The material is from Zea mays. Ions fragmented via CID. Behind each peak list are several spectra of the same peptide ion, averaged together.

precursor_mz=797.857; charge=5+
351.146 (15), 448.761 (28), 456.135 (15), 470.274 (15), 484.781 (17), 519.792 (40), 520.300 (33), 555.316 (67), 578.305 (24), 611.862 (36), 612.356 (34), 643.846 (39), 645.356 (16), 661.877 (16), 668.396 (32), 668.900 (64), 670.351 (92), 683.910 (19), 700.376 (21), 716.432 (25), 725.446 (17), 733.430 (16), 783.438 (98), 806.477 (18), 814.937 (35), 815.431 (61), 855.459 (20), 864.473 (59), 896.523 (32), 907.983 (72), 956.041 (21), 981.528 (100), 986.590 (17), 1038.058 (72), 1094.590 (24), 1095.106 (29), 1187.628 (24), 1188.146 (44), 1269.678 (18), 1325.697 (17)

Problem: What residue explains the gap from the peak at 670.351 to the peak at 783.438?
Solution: Observed 113.087, residue mass 113.084, matched to leucine or isoleucine (L/I).

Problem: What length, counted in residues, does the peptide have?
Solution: The peptide is 34 residues long.

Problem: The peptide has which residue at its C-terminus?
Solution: Arginine, symbol R.

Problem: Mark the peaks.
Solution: 1187.628 (y9) | 643.846 (y10^2+ +V) | 700.376 (y11^2+ +L) | 814.937 (y13^2+ +TQ) | 864.473 (y14^2+ +V) | 907.983 (y15^2+ +S) | 981.528 (y16^2+ +F) | 1038.058 (y17^2+ +L) | 1094.590 (y18^2+ +I) | 1325.697 (y21^2+ +LYW) | 670.351 (b6) | 783.438 (b7 +L) | 896.523 (b8 +I) | 448.761 (b8^2+) | 519.792 (b10^2+ +AA) | 555.316 (b11^2+ +A) | 611.862 (b12^2+ +L) | 668.396 (b13^2+ +L) | 806.477 (b15^2+ +LY) | 956.041 (b17^2+ +WI) | 1269.678 (y10-17) | 855.459 (y14-18^2+) | 716.432 (b14-17^2+) | 520.300 (b10^2+ iso1) | 612.356 (b12^2+ iso1) | 815.431 (y13^2+ iso1) | 1095.106 (y18^2+ iso1)

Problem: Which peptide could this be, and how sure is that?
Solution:
1) SQRNALLIAAALLLYWILFSVTQLVVRLEQMQQR	99%

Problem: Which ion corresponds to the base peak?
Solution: m/z 981.528 corresponds to y16^2+, i.e. the last 16 residues (FSVTQLVVRLEQMQQR), charge 2+.

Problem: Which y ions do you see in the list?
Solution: y9, y10, y11, y13, y14, y15, y16, y17, y18 and y21.